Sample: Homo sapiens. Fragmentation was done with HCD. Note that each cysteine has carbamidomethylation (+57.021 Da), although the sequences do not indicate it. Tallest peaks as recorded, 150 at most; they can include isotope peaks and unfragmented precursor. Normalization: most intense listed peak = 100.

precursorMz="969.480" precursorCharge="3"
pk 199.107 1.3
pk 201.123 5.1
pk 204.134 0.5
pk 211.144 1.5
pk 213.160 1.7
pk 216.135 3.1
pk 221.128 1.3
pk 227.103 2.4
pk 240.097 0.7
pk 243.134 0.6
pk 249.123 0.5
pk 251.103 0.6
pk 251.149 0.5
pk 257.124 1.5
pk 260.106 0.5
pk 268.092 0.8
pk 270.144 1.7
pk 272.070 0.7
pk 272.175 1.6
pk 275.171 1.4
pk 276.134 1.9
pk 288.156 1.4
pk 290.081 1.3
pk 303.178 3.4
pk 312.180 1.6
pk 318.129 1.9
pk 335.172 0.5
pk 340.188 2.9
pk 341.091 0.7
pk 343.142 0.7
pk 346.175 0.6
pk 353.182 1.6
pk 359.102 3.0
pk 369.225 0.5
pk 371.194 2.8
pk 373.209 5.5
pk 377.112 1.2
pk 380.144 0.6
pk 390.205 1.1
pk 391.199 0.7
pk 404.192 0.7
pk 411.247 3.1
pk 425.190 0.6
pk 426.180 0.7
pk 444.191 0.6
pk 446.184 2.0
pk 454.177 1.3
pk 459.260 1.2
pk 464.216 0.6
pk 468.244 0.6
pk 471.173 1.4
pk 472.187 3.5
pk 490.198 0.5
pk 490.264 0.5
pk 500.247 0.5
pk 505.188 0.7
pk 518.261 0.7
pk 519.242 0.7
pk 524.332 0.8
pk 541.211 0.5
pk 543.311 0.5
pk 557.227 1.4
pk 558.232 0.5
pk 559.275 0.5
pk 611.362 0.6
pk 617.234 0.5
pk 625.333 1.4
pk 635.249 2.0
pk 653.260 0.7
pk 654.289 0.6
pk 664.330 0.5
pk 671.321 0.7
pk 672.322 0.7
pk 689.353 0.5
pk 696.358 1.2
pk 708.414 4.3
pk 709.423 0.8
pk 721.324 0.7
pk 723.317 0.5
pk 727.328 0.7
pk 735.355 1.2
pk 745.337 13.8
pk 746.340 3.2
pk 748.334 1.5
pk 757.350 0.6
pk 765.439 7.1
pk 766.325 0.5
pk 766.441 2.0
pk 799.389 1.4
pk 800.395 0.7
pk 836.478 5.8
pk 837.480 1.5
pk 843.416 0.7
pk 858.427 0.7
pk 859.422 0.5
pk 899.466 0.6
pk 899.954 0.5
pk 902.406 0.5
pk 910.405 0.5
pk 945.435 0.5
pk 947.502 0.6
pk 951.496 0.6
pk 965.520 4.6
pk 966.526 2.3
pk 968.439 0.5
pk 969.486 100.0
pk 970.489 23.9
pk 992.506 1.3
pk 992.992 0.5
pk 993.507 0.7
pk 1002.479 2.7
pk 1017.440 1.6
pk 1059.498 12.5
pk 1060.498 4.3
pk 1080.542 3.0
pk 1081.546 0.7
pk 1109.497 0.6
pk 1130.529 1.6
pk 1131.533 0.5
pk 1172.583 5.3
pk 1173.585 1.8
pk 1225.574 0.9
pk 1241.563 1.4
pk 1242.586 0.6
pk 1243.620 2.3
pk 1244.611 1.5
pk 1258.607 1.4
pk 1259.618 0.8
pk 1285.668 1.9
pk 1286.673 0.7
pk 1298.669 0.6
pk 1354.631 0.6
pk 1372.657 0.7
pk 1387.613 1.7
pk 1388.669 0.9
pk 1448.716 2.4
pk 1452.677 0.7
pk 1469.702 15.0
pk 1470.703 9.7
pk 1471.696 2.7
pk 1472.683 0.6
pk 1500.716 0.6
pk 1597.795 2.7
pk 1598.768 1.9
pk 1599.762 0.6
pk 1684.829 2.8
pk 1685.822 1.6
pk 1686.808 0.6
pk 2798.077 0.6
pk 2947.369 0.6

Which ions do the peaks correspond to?
- y2 +HR, 312.180
- y3 +V, 411.247
- y4 +I, 524.332
- y5 +S, 611.362
- y6 +P, 708.414
- y7 +G, 765.439
- y8 +A, 836.478
- y9 +E, 965.520
- y10 +D, 1080.542
- y11 +Y, 1243.620
- y12 +E, 1372.657
- y13 +P, 1469.702
- y13 2+, 735.355
- y14 +K, 1597.795
- y14 2+, 799.389
- y15 +S, 1684.829
- y16 2+ +I, 899.466
- y17 2+ +W, 992.506
- b2 +SL, 201.123
- b3 +S, 288.156
- b6 +TFQ, 664.330
- b9 +QMW, 1109.497
- y9-H2O, 947.502
- y12-H2O, 1354.631
- y13-NH3, 1452.677
- b3-H2O, 270.144
- b4-H2O, 371.194
- b5-H2O, 518.261
- internal FQQ, 404.192
- internal QMW, 446.184
- internal STFQ, 464.216
- y6 M+1, 709.423
- y7 M+1, 766.441
- y8 M+1, 837.480
- y9 M+1, 966.526
- y10 M+1, 1081.546
- y13 M+1, 1470.703
- y13 M+2, 1471.696
- y15 M+1, 1685.822

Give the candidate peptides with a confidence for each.
1. SLSTFQQMWISKPEYDEAGPSIVHR (confidence 99%)

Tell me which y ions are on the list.
y2, y3, y4, y5, y6, y7, y8, y9, y10, y11, y12, y13, y14, y15, y16 and y17.

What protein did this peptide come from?
Actin, gamma-enteric smooth muscle (ACTG2, P63267), residues 349 to 373.

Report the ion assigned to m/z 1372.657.
What appears at m/z 1372.657 is y12, namely the last 12 residues (EYDEAGPSIVHR), charge 1+.